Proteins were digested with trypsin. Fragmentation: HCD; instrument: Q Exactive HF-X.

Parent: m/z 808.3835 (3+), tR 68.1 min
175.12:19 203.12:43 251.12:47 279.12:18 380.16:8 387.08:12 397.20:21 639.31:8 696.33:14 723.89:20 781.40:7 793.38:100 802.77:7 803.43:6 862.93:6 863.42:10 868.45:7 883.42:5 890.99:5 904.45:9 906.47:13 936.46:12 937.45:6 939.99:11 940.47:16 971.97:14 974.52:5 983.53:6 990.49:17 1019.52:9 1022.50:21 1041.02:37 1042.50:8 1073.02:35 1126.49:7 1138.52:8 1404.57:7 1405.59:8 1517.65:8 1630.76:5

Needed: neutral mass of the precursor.
From (m/z − 1.00728) × 3 we get 2422.129 Da.

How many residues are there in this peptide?
It contains 21 residues.

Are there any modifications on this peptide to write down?
Yes - oxidation on M6.

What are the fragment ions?
793.38 y7+, 251.12 a2+, 1041.02 y19-CH4SO++, 1073.02 y19++, 1022.50 y18++, 397.20 y7++, 723.89 y13++, 175.12 y1+, 279.12 b2+, 990.49 y18-CH4SO++, 696.33 y6+, 971.97 y17++, 906.47 y8+, 936.46 y16++, 863.42 y15++ M+1, 904.45 y16-CH4SO++, 380.16 b3+, 1517.65 b13+, 639.31 y5+, 1138.52 y20++, 1405.59 b12+ M+1, 1404.57 b12+, 781.40 y14++, 862.93 y15++, 1630.76 b14+

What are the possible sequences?
FMTTAM[Oxidation]YDAREAIIPGSVYDR (prob. 99%)